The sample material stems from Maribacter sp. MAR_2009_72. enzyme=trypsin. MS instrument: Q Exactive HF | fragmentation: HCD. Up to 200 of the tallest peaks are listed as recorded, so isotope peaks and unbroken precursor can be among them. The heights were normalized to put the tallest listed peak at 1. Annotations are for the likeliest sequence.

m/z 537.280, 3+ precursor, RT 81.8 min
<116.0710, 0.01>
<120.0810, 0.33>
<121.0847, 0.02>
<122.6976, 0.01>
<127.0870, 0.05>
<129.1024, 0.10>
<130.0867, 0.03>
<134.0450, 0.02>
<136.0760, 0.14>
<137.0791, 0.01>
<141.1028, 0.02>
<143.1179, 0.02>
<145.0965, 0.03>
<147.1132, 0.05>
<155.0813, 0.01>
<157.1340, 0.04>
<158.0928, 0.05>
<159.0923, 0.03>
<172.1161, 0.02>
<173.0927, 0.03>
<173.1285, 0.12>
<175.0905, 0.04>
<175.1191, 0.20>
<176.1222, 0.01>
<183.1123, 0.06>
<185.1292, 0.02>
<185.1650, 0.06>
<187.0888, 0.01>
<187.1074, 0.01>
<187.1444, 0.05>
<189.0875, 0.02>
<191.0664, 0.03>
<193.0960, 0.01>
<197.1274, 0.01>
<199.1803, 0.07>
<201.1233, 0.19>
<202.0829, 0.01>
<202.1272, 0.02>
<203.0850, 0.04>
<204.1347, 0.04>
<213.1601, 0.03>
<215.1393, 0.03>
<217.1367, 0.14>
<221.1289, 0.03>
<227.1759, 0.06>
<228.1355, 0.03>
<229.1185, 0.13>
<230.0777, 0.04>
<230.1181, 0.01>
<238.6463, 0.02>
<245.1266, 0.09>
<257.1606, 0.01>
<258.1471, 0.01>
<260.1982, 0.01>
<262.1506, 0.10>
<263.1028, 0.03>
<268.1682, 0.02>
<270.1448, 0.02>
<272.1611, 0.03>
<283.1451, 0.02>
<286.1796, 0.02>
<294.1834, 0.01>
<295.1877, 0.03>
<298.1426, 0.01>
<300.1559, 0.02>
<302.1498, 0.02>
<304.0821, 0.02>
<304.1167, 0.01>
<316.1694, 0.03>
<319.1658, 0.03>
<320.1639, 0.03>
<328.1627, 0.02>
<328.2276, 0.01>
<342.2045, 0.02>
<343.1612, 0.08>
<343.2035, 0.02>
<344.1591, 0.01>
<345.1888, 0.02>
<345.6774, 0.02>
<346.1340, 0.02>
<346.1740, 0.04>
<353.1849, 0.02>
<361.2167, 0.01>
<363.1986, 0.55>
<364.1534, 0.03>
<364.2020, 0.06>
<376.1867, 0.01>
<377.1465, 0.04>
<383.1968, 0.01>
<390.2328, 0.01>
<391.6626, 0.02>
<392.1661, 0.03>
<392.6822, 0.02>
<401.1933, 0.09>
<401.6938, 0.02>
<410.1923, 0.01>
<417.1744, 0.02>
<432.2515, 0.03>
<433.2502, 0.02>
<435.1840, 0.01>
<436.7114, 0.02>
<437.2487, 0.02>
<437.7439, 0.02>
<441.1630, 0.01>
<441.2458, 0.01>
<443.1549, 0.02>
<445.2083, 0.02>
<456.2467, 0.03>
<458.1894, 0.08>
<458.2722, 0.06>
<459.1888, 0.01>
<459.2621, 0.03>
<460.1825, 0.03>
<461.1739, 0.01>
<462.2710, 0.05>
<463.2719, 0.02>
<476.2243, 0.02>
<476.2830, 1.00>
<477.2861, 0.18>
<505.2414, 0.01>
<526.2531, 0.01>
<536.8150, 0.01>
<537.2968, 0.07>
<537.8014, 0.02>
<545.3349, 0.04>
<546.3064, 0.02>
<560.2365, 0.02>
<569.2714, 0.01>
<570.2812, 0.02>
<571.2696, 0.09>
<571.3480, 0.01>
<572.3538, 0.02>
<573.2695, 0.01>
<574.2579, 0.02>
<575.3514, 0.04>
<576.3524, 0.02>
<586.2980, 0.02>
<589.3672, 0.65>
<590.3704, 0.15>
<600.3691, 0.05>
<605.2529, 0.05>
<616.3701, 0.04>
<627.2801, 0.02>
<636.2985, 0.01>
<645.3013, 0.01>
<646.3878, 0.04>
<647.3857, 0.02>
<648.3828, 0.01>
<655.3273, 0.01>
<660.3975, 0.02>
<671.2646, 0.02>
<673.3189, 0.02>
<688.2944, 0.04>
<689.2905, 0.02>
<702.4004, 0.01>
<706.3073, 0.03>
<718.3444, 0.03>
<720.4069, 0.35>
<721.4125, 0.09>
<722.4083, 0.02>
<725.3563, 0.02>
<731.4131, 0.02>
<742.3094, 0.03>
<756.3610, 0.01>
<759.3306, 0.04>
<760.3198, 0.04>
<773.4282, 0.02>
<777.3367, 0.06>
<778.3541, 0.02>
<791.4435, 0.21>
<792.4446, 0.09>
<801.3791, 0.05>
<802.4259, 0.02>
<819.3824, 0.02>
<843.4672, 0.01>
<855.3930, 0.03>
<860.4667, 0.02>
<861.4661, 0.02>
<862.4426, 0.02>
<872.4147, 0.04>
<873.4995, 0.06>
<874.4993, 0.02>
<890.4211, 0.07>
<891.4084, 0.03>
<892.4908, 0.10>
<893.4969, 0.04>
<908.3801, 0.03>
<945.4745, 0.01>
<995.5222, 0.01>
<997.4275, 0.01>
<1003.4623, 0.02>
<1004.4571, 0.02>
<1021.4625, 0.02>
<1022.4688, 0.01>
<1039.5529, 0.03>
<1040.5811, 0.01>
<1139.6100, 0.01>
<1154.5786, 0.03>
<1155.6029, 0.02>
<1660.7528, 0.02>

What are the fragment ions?
120.0810 immonium F, 121.0847 immonium F 13C, 145.0965 int(TA-CO), 155.0813 int(TA-H2O), 158.0928 y1-NH3, 173.0927 int(TA), 175.0905 int(AM-CO), 175.1191 y1, 176.1222 y1 13C, 187.1444 int(LT-CO), 189.0875 int(TS), 197.1274 int(LT-H2O), 199.1803 int(IL-CO), 201.1233 a2, 202.0829 int(ND-CO), 202.1272 a2 13C, 203.0850 int(AM), 215.1393 int(LT), 227.1759 int(IL), 228.1355 int(LN), 229.1185 b2, 230.0777 int(ND), 238.6463 y4²⁺, 245.1266 y2-NH3, 262.1506 y2, 263.1028 int(DF), 286.1796 y5-H2O²⁺, 295.1877 y5²⁺, 316.1694 int(AMI), 342.2045 b3, 343.1612 int(DLN), 345.1888 y3-H2O, 346.1740 y3-NH3, 363.1986 y3, 364.2020 y3 13C, 377.1465 int(NDF), 435.1840 int(DFTA), 437.7439 y8-H2O²⁺, 456.2467 b4, 458.1894 int(DLND), 458.2722 y4-H2O, 459.1888 int(DLND) 13C, 459.2621 y4-NH3, 476.2830 y4, 477.2861 y4 13C, 571.2696 b5, 571.3480 y5-H2O, 589.3672 y5, 590.3704 y5 13C, 702.4004 y6-H2O, 718.3444 b6, 720.4069 y6, 721.4125 y6 13C, 773.4282 y7-H2O, 791.4435 y7, 792.4446 y7 13C, 801.3791 b7-H2O, 819.3824 b7, 872.4147 b8-H2O, 890.4211 b8, 892.4908 y8, 893.4969 y8 13C, 1003.4623 b9-H2O, 1004.4571 b9-H2O 13C, 1021.4625 b9, 1022.4688 b9 13C, 1039.5529 y9, 1154.5786 y10

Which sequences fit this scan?
* IDLNDFTAMILTSR: 99%

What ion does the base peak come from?
The signal at m/z 476.2830 corresponds to y4, namely the last 4 residues (LTSR), charge 1+.

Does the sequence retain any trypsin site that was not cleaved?
Missed cleavages: none.